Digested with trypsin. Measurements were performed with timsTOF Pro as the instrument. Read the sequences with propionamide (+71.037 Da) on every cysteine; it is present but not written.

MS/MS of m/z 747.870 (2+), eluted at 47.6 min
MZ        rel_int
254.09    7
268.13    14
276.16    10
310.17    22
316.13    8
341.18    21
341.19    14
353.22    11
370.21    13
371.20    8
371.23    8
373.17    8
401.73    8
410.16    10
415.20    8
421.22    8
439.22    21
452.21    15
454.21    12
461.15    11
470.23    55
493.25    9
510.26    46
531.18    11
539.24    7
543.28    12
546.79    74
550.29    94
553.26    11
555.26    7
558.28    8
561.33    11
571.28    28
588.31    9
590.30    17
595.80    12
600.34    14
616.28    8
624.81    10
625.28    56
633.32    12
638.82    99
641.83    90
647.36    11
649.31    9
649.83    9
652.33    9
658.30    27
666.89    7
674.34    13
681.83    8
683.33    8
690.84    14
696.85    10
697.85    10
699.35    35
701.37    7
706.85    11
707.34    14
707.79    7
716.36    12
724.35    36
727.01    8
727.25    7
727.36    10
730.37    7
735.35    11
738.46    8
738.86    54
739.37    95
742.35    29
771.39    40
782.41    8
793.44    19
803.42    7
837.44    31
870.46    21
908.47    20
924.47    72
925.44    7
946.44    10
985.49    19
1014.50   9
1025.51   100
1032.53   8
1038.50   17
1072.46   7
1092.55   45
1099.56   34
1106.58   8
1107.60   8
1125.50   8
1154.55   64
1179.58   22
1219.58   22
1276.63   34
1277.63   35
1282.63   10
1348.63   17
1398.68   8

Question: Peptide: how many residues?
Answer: It has 13 residues.

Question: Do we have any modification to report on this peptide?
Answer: No, none to report.

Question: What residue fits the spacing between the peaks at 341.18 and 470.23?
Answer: Peak-to-peak difference 129.05; matches glutamate (E), residue mass 129.04.

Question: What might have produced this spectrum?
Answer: PDKETSLVDAYEK - confident, 99%

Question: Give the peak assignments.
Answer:
y2: 276.16
y3: 439.22
y4: 510.26
y5: 625.28
y6: 724.35
y7: 837.44
y8: 924.47
y9: 1025.51
y10: 1154.55
y11: 1282.63
y11^2: 641.83
y12^2: 699.35
b3: 341.18
b4: 470.23
b5: 571.28
b6: 658.30
b7: 771.39
b8: 870.46
b9: 985.49
b9^2: 493.25
b11: 1219.58
b12: 1348.63
y11-NH3^2: 633.32
y12-NH3^2: 690.84
b4-H2O: 452.21
b5-H2O: 553.26
b10-H2O: 1038.50
prec-H2O^2: 738.86
prec-NH3^2: 739.37
int DKE: 373.17